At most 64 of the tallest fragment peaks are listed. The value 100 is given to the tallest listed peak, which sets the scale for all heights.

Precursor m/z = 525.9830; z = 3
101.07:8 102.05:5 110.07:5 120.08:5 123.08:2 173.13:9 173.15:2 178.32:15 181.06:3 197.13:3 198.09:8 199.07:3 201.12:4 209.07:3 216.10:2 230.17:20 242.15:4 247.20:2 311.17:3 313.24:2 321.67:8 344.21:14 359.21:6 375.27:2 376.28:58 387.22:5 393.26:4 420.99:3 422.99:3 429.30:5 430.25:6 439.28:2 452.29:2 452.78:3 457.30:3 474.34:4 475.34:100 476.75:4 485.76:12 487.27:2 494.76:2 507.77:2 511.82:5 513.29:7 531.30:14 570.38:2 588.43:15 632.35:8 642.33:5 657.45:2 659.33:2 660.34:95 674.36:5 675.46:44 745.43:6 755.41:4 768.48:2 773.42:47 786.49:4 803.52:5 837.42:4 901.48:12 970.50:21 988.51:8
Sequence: (tmt)-EATELQSIVK(tmt)
Estimated probability: 0.99
Modified residues: a TMT 6/10/11-plex tag on the N-terminus and a TMT 6/10/11-plex tag on K10
Calculated mass: 1574.9285 Da
Mass error: -0.9 ppm
Intensity explained: 79%
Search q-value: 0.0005
Order not fixed by the main ion series: none
What each peak is: 376.28 -> y1, 475.34 -> y2, 588.43 -> y3, 675.46 -> y4, 803.52 -> y5, 359.21 -> b1, 430.25 -> b2, 531.30 -> b3, 660.34 -> b4, 773.42 -> b5, 901.48 -> b6, 988.51 -> b7, 657.45 -> y4-H2O, 786.49 -> y5-NH3, 393.26 -> y5-H2O++, 513.29 -> b3-H2O, 642.33 -> b4-H2O, 755.41 -> b5-H2O, 970.50 -> b7-H2O, 632.35 -> a4, 745.43 -> a5, 173.13 -> SI-CO internal, 198.09 -> QS-H2O internal, 201.12 -> SI internal, 216.10 -> QS internal, 242.15 -> LQ internal, 101.07 -> imm(Q), 102.05 -> imm(E), 230.17 -> tag ion

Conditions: Sample species: Mus musculus. Sample details: strain: C57BL/6J; material: quadriceps muscle; extract: TiO2 phosphopeptide enrichment (acetyl-lysine flow-through); sex: female; mixed groups: young, aged, aged + Corylin, pooled reference. enzyme=trypsin. The instrument was Orbitrap Fusion Lumos.